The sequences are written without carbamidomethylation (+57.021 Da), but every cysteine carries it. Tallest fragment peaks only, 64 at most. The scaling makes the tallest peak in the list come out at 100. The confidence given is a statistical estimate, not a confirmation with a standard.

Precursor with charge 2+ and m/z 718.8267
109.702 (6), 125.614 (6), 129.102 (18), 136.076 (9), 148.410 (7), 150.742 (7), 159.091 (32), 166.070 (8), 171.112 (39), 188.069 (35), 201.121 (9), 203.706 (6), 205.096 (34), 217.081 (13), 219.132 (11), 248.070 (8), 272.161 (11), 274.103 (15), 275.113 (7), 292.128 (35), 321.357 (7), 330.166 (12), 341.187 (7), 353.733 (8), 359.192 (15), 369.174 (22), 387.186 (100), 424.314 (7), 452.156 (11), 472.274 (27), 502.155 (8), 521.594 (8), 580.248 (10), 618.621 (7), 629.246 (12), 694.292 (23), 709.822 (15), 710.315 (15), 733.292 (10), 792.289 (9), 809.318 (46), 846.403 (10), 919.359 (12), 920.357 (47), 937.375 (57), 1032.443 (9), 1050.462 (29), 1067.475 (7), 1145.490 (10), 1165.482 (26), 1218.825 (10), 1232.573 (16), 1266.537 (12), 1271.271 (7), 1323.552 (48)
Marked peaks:
159.091,imm(W)
171.112,b(2)
205.096,y(1)
217.081,TD internal
248.070,CS internal
272.161,b(3)
274.103,GTD internal
292.128,y(2)
330.166,TDI internal
359.192,a(4)
369.174,b(4)-H2O
387.186,b(4)
452.156,y(3)
580.248,y(4)
694.292,y(5)
709.822,p-H2O^2
710.315,p-NH3^2
792.289,y(6)-NH3
809.318,y(6)
919.359,y(7)-H2O
920.357,y(7)-NH3
937.375,y(7)
1032.443,y(8)-H2O
1050.462,y(8)
1165.482,y(9)
1266.537,y(10)
1323.552,y(11)
Sequence: IGTDIQDNKCSW, 99%
Mods: only the fixed ones; Elemental formula: C60H93N17O22S; Calculated monoisotopic mass: 1435.6402 Da; Matched intensity: 71%; Cleavages seen: 11 of 11; Protein: Farnesyl pyrophosphate synthase (FDPS, P14324); Residues: 324-335; Species: Homo sapiens; Observed mass: 1435.639 Da; Order not fixed by the main ion series: none

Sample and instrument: Sampled organism(s): Homo sapiens. Fragmentation was carried out by HCD.